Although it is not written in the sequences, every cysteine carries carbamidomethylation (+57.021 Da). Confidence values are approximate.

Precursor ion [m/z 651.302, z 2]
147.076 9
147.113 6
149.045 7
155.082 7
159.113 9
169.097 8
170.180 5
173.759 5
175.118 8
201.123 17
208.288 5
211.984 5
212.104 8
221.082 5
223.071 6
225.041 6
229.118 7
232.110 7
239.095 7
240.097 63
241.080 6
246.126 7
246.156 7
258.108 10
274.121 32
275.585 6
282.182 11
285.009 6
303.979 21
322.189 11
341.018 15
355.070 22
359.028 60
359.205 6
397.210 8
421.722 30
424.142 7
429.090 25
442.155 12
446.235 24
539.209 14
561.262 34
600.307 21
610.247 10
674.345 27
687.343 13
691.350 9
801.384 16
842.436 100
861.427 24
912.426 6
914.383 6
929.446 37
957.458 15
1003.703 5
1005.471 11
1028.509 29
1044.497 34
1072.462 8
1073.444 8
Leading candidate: EQSDPALDSSPR - almost certain, 99%
Modified residues: none; Molecular formula: C52H84N16O23; Monoisotopic mass: 1300.5895 Da; Explained intensity: 46%; Bond coverage: 8 of 11; Species: Bos taurus; Residues whose order the peaks leave open: E1-Q2, P5-A6, S10-P11
Annotated peaks:
147.076 9 unassigned
147.113 6 unassigned
149.045 7 unassigned
155.082 7 unassigned
159.113 9 unassigned
169.097 8 PA internal
170.180 5 unassigned
173.759 5 unassigned
175.118 8 y1
201.123 17 LD-CO internal
208.288 5 unassigned
211.984 5 unassigned
212.104 8 unassigned
221.082 5 unassigned
223.071 6 unassigned
225.041 6 unassigned
229.118 7 LD internal
232.110 7 unassigned
239.095 7 unassigned
240.097 63 b2-H2O
241.080 6 b2-NH3
246.126 7 unassigned
246.156 7 unassigned
258.108 10 b2
274.121 32 unassigned
275.585 6 unassigned
282.182 11 PAL internal
285.009 6 unassigned
303.979 21 unassigned
322.189 11 unassigned
341.018 15 unassigned
355.070 22 unassigned
359.028 60 unassigned
359.205 6 y3
397.210 8 DPAL internal
421.722 30 y8²⁺
424.142 7 unassigned
429.090 25 unassigned
442.155 12 b4-H2O
446.235 24 y4
539.209 14 b5-H2O
561.262 34 y5
600.307 21 unassigned
610.247 10 b6-H2O
674.345 27 y6
687.343 13 unassigned
691.350 9 unassigned
801.384 16 unassigned
842.436 100 y8
861.427 24 unassigned
912.426 6 unassigned
914.383 6 unassigned
929.446 37 unassigned
957.458 15 y9
1003.703 5 unassigned
1005.471 11 unassigned
1028.509 29 unassigned
1044.497 34 y10
1072.462 8 unassigned
1073.444 8 unassigned
Probable second peptide in the scan: LCVQNSPQEAR, charge 2, m/z 651.32; its peaks: 246.16: y2, 274.12: b2, 600.31: y5, 687.34: y6, 801.38: y7, 929.45: y8, 1028.51: y9

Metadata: Source organism: Bos taurus. Conditions of this sample: material: hypothalamic arcuate nucleus. Enzyme used for proteolysis: trypsin. Fragmentation was carried out by HCD, with Q Exactive HF as the instrument.